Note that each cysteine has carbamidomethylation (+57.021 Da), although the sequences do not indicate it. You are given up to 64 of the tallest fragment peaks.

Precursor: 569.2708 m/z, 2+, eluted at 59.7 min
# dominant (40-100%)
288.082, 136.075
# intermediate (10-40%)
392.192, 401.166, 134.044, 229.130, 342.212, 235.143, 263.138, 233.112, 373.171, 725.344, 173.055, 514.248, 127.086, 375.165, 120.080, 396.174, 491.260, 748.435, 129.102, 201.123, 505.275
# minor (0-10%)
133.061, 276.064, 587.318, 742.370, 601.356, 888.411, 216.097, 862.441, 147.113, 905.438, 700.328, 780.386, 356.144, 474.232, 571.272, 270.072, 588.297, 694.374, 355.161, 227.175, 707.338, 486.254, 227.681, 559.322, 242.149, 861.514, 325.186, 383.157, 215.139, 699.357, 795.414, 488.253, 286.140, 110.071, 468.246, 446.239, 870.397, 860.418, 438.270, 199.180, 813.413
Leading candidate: DGDILGK[+43.0058]YVD (good, 90%)
Molecular formula: C49H76N12O19
Theoretical neutral mass: 1136.5350 Da
Mass error: -7.0 ppm
Bond coverage: 8 of 9
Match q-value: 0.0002
From protein: 10 kDa heat shock protein, mitochondrial (HSPE1, P61604)
Location: 93-102
Stretches of unproven order: D1-G2
Assignments:
ion	m/z
b3	288.082
Imm-Y	136.075
internal GK[+43.0058]Y	392.192
b4	401.166
y1	134.044
internal GK[+43.0058]	229.130
internal LGK[+43.0058]	342.212
internal YV-CO	235.143
internal YV	263.138
y2	233.112
a4	373.171
b7-NH3	725.344
b2	173.055
b5	514.248
y3	396.174
internal GK[+43.0058]YV	491.260
internal LGK[+43.0058]Y	505.275
b7	742.370
b8-NH3	888.411
b8	905.438
b6	571.272
b3-H2O	270.072
internal IL	227.175
a5	486.254
b4-H2O	383.157
internal GDI	286.140
internal IL-CO	199.180

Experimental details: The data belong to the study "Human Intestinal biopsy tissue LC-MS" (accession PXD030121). Sample organism: Homo sapiens. Protease used: trypsin. The peptide ions were fragmented by HCD; the mass spectrometer was Orbitrap Exploris 480.